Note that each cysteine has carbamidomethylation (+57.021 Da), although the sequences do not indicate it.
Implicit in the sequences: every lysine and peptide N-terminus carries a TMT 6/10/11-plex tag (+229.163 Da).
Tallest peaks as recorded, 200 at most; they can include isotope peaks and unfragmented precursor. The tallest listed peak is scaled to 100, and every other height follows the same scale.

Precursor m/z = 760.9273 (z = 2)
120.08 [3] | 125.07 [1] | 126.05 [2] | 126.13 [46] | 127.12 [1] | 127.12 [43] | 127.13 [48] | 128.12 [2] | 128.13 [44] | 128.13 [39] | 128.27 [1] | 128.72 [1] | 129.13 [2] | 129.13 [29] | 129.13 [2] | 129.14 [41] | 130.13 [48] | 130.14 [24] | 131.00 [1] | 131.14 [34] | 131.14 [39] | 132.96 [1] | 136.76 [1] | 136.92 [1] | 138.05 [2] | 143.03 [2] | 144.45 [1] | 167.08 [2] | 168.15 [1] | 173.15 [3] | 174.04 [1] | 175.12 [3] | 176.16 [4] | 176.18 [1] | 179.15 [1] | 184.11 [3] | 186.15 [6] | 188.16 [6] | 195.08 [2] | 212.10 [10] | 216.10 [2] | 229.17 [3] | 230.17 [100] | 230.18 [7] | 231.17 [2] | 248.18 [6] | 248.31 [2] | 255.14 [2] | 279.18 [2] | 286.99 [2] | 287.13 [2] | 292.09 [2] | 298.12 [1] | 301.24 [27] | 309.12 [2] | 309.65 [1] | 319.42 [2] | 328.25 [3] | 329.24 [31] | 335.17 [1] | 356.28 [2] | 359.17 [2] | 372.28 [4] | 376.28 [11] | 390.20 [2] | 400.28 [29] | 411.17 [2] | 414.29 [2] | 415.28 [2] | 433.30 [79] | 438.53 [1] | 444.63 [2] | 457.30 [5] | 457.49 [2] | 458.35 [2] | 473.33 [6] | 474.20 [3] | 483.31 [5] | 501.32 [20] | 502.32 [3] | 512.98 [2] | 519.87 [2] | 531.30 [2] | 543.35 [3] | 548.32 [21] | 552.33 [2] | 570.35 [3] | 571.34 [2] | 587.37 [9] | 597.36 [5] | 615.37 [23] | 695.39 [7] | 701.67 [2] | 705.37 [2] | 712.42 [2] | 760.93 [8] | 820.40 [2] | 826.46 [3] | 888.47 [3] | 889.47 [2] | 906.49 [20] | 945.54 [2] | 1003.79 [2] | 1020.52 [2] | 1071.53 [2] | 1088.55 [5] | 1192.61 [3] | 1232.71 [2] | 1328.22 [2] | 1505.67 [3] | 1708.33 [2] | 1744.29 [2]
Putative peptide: VATNPNFDGK (99%)
Mods: only the fixed ones
Formula: C62[13C]8H111N15[15N]2O20
Bond coverage: 9 of 9
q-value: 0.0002
Measured neutral mass: 1519.840 Da
Stretches of unproven order: none
Peak labels: imm F (120.08) | tag reporter (126.13) | tag reporter (127.12) | tag reporter (127.12) | tag reporter (127.13) | tag reporter (128.12) | tag reporter (128.13) | tag reporter (128.13) | tag reporter (129.13) | tag reporter (129.13) | tag reporter (129.13) | tag reporter (129.14) | tag reporter (130.13) | tag reporter (130.14) | tag reporter (131.14) | tag reporter (131.14) | internal NP-CO (184.11) | internal NP (212.10) | internal TN (216.10) | tag ion (230.17) | tag ion isotope (231.17) | internal ATN (287.13) | a1 (301.24) | b1 (329.24) | internal PNF (359.17) | a2 (372.28) | y1 (376.28) | b2 (400.28) | y2-H2O (415.28) | y2 (433.30) | a3 (473.33) | internal PNFD (474.20) | b3-H2O (483.31) | b3 (501.32) | y3-NH3 (531.30) | y3 (548.32) | a4 (587.37) | b4-H2O (597.36) | b4 (615.37) | y4 (695.39) | b5 (712.42) | precursor++ (760.93) | b6 (826.46) | y6-H2O (888.47) | y6 (906.49) | y7 (1020.52) | b8-NH3 (1071.53) | b8 (1088.55) | y9 (1192.61)

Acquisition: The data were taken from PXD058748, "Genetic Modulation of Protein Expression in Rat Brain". Species: Rattus norvegicus. Conditions of this sample: material: whole brain. Proteolytic enzyme: trypsin. Peptides were fragmented with HCD and the spectra were recorded on Orbitrap Fusion.